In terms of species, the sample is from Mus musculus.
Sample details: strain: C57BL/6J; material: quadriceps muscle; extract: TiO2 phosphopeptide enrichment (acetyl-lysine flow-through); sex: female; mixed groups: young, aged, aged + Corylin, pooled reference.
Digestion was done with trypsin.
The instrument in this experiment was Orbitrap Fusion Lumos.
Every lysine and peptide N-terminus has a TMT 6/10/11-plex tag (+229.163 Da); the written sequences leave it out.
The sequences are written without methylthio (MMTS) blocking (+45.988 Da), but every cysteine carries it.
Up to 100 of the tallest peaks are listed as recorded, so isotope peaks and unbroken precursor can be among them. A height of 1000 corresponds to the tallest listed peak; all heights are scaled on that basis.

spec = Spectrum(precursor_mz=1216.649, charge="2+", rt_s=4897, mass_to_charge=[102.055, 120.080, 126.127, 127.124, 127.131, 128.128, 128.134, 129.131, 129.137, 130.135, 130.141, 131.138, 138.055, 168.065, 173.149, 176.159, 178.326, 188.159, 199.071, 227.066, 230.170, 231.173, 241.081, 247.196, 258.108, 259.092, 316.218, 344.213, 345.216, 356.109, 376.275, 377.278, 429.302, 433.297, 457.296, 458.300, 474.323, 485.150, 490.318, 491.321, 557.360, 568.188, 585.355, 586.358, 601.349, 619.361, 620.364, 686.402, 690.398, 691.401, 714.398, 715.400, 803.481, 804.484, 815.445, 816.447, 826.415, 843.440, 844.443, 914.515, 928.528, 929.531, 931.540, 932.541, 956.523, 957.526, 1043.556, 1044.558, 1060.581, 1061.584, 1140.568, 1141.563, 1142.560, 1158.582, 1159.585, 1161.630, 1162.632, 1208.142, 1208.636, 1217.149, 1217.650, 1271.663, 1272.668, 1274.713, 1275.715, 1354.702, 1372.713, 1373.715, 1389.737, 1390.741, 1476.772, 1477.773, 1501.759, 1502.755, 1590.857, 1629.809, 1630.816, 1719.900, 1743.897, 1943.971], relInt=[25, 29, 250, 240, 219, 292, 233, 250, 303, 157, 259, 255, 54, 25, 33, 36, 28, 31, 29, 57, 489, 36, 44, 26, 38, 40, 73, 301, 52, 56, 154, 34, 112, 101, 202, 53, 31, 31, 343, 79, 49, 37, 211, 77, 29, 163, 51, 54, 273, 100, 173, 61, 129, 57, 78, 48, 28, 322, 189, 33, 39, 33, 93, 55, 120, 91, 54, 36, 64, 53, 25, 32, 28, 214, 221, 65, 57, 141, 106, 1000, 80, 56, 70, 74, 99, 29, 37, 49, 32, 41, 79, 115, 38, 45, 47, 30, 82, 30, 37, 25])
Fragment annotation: 230.170 (cleaved tag), 490.318 (y3), 843.440 (b5), 129.137 (tag reporter), 344.213 (b1), 128.128 (tag reporter), 690.398 (y5), 130.141 (tag reporter), 131.138 (tag reporter), 129.131 (tag reporter), 126.127 (tag reporter), 127.124 (tag reporter), 128.134 (tag reporter), 1159.585 (b8+i), 127.131 (tag reporter), 1158.582 (b8), 585.355 (b3), 457.296 (b2), 844.443 (b5+i), 714.398 (b4), 619.361 (y4), 130.135 (tag reporter), 376.275 (y1), 1208.142 (precursor-NH3^2), 803.481 (y6), 956.523 (b6), 1477.773 (y12+i), 429.302 (a2), 1208.636 (precursor-NH3^2+i), 433.297 (y2), 691.401 (y5+i), 1275.715 (y10+i), 931.540 (y7), 957.526 (b6+i), 491.321 (y3+i), 1476.772 (y12), 815.445 (a5), 586.358 (b3+i), 1274.713 (y10), 316.218 (a1), 1272.668 (b9+i), 1161.630 (y9), 1060.581 (y8), 715.400 (b4+i), 1162.632 (y9+i), 804.484 (y6+i), 1271.663 (b9), 932.541 (y7+i), 1043.556 (b7), 686.402 (a4), 1061.584 (y8+i), 458.300 (b2+i), 345.216 (b1+i), 620.364 (y4+i), 1373.715 (b10+i), 557.360 (a3), 816.447 (a5+i), 1502.755 (b11+i), 241.081 (int. Q[Deamidated]E-H2O), 1390.741 (y11+i), 259.092 (int. Q[Deamidated]E), 928.528 (a6), 258.108 (int. QQ[Deamidated]), 1501.759 (b11), 1372.713 (b10), 1044.558 (b7+i), 231.173 (cleaved tag+i), 377.278 (y1+i), 914.515 (y7-NH3), 929.531 (a6+i), 1389.737 (y11), 1141.563 (b8-NH3), 1629.809 (b12), 1354.702 (b10-H2O), 601.349 (y4-H2O), 1142.560 (b8-NH3+i), 826.415 (b5-NH3), 102.055 (immonium E), 1140.568 (b8-H2O)
Ranking:
1. NLQQ[Deamidated]EISDLTEQIAEGGK - 99%
Calculated monoisotopic mass: 2431.2848 Da; Explained intensity: 83%; Cleavages seen: 17 of 17; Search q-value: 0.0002